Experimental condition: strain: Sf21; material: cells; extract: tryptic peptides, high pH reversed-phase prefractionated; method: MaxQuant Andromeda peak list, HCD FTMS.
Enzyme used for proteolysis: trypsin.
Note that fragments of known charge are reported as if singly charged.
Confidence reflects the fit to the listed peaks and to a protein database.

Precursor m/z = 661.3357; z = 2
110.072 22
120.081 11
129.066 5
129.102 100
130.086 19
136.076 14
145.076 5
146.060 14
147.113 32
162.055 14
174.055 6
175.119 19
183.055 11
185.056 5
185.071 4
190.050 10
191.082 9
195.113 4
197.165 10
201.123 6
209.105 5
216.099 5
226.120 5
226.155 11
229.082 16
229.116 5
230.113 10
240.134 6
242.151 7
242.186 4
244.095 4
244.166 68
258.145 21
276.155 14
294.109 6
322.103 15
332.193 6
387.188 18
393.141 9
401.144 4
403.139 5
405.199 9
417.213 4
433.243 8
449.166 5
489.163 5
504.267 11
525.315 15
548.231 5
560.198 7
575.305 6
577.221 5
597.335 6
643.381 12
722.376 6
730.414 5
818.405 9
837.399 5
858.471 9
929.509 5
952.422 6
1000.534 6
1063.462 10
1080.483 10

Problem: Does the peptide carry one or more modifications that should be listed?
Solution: No, none.

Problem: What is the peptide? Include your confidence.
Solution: KIQDDFAVEEK
Match probability: 99%
Next best: none close

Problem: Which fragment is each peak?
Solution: {"Imm-F": 120.081, "y1-H2O": 129.102, "y1-NH3": 130.086, "y1": 147.113, "b2": 242.186, "y2-H2O": 258.145, "y2": 276.155, "y3-H2O": 387.188, "y3": 405.199, "internal-DDFA": 449.166, "y4": 504.267, "y5": 575.305, "y6": 722.376, "b7": 818.405, "y7": 837.399, "y8": 952.422, "y9-NH3": 1063.462, "y9": 1080.483}

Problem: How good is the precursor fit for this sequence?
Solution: Theoretical m/z 661.3353; mass error +0.5 ppm.

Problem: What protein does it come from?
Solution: Uncharacterized protein LOC118274688 (LOC118274688, A0A9R0EP75, Spodoptera frugiperda), residues 36 to 46 (not unique: other genes encoding it, 1).

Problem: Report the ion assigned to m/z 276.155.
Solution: The peak at m/z 276.155 is the ion y2, which here means the last 2 residues (EK), charge 1+.